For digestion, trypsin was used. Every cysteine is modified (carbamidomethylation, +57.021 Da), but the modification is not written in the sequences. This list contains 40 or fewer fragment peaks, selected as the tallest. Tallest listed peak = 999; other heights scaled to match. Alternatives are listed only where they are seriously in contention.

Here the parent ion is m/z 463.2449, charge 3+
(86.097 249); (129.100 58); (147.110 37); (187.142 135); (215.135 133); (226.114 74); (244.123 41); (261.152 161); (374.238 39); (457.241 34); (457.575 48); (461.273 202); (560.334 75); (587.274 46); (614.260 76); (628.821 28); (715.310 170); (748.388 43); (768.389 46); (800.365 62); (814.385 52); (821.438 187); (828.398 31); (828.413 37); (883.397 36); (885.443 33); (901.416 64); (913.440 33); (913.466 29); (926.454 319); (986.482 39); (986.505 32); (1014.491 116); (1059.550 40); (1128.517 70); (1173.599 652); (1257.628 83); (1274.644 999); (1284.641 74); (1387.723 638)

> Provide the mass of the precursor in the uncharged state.
(m/z − 1.00728) × 3 = 1386.713 Da.

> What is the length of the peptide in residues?
The peptide is 12 residues long.

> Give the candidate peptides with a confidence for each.
  ITNNRNDVSINK (99%)

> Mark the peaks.
86.097 L/I immonium | 147.110 y1 | 187.142 a2 | 215.135 b2 | 261.152 y2 | 374.238 y3 | 457.241 precursor-H2O^3 | 457.575 precursor-NH3^3 | 461.273 y4 | 560.334 y5 | 628.821 y11-H2O^2 | 828.398 b7 | 1014.491 b9 | 1059.550 y9 | 1173.599 y10 | 1257.628 y11-NH3 | 1274.644 y11 | 1387.723 precursor

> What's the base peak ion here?
Ion: y11. m/z: 1274.644. Corresponds to the last 11 residues (TNNRNDVSINK), charge 1+.

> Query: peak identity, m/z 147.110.
mz=147.110; ion=y1; description=the last residue (K), charge 1+

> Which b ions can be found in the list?
b2, b7 and b9.

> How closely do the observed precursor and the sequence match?
Error in ppm: -6.2 (calculated m/z 463.2478).